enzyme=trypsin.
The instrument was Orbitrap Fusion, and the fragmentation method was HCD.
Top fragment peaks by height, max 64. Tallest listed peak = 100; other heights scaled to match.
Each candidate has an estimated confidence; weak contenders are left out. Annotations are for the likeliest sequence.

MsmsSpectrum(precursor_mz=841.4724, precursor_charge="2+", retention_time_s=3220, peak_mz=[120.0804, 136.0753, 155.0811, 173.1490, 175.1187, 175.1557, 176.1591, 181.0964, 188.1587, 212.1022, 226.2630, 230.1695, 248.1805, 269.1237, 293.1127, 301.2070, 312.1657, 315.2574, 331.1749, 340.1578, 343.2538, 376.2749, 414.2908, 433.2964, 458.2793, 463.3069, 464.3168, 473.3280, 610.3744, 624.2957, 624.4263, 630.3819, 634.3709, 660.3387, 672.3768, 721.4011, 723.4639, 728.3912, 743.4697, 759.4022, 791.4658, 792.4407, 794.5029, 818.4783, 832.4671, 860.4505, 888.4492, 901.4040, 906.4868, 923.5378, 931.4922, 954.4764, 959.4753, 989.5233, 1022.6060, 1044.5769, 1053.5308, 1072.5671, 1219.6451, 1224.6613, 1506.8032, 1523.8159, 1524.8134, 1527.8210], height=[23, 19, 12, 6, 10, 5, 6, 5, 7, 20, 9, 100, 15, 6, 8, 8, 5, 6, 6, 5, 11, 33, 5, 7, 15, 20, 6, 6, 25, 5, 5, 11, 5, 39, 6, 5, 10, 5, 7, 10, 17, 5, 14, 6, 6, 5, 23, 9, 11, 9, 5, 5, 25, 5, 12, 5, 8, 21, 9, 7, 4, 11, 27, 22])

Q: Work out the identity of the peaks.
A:
376.2749  y1
463.3069  y2
610.3744  y3
723.4639  y4
794.5029  y5
923.5378  y6
1022.6060  y7
1224.6613  y9
458.2793  b1
660.3387  b3
759.4022  b4
888.4492  b5
959.4753  b6
1072.5671  b7
1219.6451  b8
860.4505  a5
931.4922  a6
1044.5769  a7
832.4671  parent-H2O²⁺
120.0804  Imm-F
230.1695  cleaved tag

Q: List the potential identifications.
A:
* [TMT6plex]-K[Succinyl]SDVEAIFSK[TMT6plex]: 0.90

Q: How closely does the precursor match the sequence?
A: The computed m/z is 841.4743; the error is therefore -2.2 ppm.

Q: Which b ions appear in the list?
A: b1, b3, b4, b5, b6, b7 and b8.

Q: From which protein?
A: Heterogeneous nuclear ribonucleoprotein C-like 1 (HNRNPCL1, O60812), residues 30 to 39 (not unique: other genes encoding it, 3).